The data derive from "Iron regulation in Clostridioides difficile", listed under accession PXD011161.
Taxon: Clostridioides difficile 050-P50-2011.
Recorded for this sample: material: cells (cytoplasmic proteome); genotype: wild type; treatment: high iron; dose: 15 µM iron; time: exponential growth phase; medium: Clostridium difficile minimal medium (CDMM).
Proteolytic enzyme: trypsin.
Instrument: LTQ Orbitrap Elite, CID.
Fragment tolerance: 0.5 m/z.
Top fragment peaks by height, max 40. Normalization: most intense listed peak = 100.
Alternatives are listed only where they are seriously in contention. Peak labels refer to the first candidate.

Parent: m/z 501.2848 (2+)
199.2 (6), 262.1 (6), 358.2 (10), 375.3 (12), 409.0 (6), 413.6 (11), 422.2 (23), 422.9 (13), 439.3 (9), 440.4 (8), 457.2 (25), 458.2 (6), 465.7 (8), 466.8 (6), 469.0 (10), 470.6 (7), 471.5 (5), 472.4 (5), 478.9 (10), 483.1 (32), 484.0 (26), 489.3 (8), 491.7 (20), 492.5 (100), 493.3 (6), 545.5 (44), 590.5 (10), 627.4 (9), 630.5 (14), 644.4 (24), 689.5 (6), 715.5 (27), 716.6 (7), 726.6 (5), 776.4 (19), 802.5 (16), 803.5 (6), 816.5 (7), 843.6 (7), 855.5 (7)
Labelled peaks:
375.3,y3
545.5,y5
644.4,y6
715.5,y7
843.6,y8
422.2,y8 2+
358.2,b4
457.2,b5
627.4,b7
726.6,b8
855.5,b9
439.3,b5-H2O
492.5,precursor-H2O 2+
458.2,b5 iso1
716.6,y7 iso1
Match: GTQAVGIVEK
Confidence in the match: high, 99%
PTMs: none; Calculated mass: 1000.5553 Da; Precursor error: -0.3 ppm; Share of listed intensity explained: 53%; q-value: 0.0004; Source protein: Adenylate kinase (adk, Q18CH9); Neutral mass: 1000.555 Da; Order not fixed by the main ion series: G1-T2, G6-I7